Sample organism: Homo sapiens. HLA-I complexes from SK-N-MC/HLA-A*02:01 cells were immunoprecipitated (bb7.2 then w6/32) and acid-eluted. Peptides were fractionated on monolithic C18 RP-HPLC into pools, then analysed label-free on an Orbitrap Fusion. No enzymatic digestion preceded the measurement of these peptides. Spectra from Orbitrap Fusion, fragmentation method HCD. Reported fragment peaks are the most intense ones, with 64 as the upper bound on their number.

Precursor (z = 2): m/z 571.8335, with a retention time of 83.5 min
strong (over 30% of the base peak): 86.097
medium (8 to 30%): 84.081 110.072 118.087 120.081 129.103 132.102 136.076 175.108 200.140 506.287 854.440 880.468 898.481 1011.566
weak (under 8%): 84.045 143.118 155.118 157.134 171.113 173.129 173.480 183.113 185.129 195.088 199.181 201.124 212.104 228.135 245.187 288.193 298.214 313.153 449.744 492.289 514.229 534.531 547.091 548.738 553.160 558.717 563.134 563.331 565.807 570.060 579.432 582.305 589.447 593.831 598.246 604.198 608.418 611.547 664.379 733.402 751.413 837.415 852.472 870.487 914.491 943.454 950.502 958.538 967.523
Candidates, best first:
- ALLAHGTSFLL | 99%
Modifications: none
Chemical formula: C54H87N13O14
Mass error: +2.5 ppm
Explained intensity: 52%
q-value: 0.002
Protein: DNA-directed RNA polymerase I subunit RPA2 (POLR1B, Q9H9Y6)
Protein positions: 1044-1054
Organism: Homo sapiens
Order not shown by the fragments: A1-L2, A4-G6
Fragment matches:
* 86.10 = imm. L/I
* 110.07 = imm. H
* 120.08 = imm. F
* 132.10 = y1
* 157.13 = a2
* 185.13 = b2
* 195.09 = internal HG
* 245.19 = y2
* 298.21 = b3
* 449.74 = b9++
* 506.29 = b10++
* 563.33 = b6
* 664.38 = b7
* 733.40 = b8-H2O
* 751.41 = b8
* 870.49 = a9
* 880.47 = b9-H2O
* 898.48 = b9
* 958.54 = y9
* 1011.57 = b10